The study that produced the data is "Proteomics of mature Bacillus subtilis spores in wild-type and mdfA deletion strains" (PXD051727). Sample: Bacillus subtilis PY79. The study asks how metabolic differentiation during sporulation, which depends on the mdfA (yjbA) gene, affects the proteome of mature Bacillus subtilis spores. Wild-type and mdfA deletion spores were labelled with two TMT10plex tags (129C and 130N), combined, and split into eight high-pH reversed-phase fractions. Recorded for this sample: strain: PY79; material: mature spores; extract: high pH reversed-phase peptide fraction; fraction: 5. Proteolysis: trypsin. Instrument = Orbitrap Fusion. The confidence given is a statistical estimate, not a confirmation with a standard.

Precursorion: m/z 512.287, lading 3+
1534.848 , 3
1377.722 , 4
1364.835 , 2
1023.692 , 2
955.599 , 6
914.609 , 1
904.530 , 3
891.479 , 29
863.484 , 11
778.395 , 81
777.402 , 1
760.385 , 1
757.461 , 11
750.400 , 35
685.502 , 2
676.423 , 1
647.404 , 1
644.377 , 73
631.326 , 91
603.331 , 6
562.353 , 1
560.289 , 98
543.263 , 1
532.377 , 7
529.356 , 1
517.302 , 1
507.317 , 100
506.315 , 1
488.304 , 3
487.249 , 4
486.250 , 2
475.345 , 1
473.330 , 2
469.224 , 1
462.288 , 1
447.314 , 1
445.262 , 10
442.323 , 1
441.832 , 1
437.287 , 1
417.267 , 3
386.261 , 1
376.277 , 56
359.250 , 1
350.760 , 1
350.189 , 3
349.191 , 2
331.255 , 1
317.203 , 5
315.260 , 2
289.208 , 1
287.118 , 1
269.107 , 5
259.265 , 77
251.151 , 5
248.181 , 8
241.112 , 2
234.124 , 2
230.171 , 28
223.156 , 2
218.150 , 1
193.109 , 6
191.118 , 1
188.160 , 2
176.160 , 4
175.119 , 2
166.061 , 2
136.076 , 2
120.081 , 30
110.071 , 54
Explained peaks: 376.277 (y1); 507.317 (y2); 644.377 (y3); 757.461 (y4); 904.530 (y5); 317.203 (b1); 445.262 (b2); 560.289 (b3); 631.326 (b4); 778.395 (b5); 891.479 (b6); 359.250 (y1-17); 543.263 (b3-17); 760.385 (b5-18); 289.208 (a1); 417.267 (a2); 603.331 (a4); 750.400 (a5); 863.484 (a6); 1534.848 (precursor); 223.156 (internal LH-28); 241.112 (internal HM-28); 251.151 (internal LH); 269.107 (internal HM); 110.071 (imm. H); 120.081 (imm. F); 230.171 (whole tag)
Candidates, best first:
1) [TMT6plex]-SQDAFLHMK[TMT6plex]	99%
Modifications: a TMT 6/10/11-plex tag on the N-terminus and a TMT 6/10/11-plex tag on K9
Calculated mass: 1533.8379 Da
Backbone bonds with an ion: 8 of 8
Protein's organism: Bacillus subtilis
Measured neutral mass: 1533.839 Da
Order not shown by the fragments: none